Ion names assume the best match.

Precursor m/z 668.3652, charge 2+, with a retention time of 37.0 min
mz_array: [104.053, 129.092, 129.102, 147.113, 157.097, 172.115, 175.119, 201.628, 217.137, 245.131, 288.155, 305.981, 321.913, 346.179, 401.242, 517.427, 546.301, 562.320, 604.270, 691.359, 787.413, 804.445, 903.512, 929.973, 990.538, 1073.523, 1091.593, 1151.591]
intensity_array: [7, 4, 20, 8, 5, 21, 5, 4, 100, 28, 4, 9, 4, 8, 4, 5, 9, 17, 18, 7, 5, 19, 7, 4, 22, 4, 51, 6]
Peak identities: 147.113 is y1; 562.320 is y5; 691.359 is y6; 804.445 is y7; 903.512 is y8; 990.538 is y9; 1091.593 is y10; 546.301 is y10++; 245.131 is b2; 346.179 is b3; 129.102 is y1-H2O; 288.155 is y3-NH3; 787.413 is y7-NH3; 217.137 is a2; 104.053 is immonium M
Proposed sequence: MITSVLEKEASK (confident, 99%)
Modified residues: none; Chemical formula: C57H102N14O20S; Precursor mass error: +3.2 ppm; Intensity explained: 77%; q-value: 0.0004; From protein: Peroxisomal bifunctional enzyme (EHHADH, Q08426); Residues whose order the peaks leave open: M1-I2, K8-S11

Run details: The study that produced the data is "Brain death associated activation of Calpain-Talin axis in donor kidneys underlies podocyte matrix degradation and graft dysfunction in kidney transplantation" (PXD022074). In terms of species, the sample is from Homo sapiens. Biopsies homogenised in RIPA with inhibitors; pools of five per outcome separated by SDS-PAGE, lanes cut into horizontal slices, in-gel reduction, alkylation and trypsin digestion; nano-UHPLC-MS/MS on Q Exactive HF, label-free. Recorded for this sample: run type: fraction series; material: kidney cortex biopsy, pooled; fraction: gel slice 10. Protease for the digest: trypsin. Instrument = Q Exactive HF.